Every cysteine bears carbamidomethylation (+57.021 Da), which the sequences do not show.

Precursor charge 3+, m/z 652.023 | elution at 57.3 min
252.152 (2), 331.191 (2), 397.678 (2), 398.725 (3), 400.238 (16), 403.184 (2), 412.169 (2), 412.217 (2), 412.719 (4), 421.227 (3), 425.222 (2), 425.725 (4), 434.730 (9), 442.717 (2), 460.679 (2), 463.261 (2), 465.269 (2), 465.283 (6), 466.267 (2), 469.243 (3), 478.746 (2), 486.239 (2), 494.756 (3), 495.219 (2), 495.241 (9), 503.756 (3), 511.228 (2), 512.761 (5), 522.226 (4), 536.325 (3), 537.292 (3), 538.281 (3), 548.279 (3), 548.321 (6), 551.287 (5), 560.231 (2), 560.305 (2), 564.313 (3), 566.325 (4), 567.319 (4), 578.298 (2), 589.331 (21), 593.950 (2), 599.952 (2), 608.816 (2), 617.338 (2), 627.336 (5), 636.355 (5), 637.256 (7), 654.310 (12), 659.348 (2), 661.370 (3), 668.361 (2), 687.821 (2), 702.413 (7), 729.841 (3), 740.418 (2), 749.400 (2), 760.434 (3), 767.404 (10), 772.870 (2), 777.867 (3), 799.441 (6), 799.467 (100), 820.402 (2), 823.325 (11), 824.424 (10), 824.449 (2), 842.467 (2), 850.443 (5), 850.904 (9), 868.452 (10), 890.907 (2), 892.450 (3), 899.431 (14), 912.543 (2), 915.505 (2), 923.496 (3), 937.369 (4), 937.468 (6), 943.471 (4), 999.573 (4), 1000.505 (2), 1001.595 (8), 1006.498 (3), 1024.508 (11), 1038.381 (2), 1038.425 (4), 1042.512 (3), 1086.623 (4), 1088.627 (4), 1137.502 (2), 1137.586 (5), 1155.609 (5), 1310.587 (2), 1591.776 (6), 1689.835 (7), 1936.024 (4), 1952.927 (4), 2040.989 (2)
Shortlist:
  HTILTSNTSSLPITEIAR: 0.99
Modifications: none; Backbone bonds with an ion: 9 of 17; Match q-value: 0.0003; Measured neutral mass: 1953.047 Da
Peak annotations:
799.47: y_7
589.33: y_5
400.24: y_7++
1024.51: b_10-H2O
767.40: b_7
868.45: b_8
434.73: b_8++
702.41: y_6
465.28: b_4
548.32: b_5-H2O
937.47: b_9-H2O
850.44: b_8-H2O
1137.59: b_11-H2O
512.76: b_10-H2O++
1155.61: b_11
999.57: y_9
1086.62: y_10
425.73: b_8-H2O++
566.33: b_5
469.24: b_9-H2O++
1042.51: b_10
912.54: y_8
578.30: b_11++
749.40: b_7-H2O

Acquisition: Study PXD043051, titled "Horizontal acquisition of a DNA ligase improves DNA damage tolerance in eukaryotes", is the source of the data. This one is from Adineta vaga. The sample: material: whole animal soluble protein extract. The proteins were cleaved with trypsin. MS instrument: timsTOF Pro.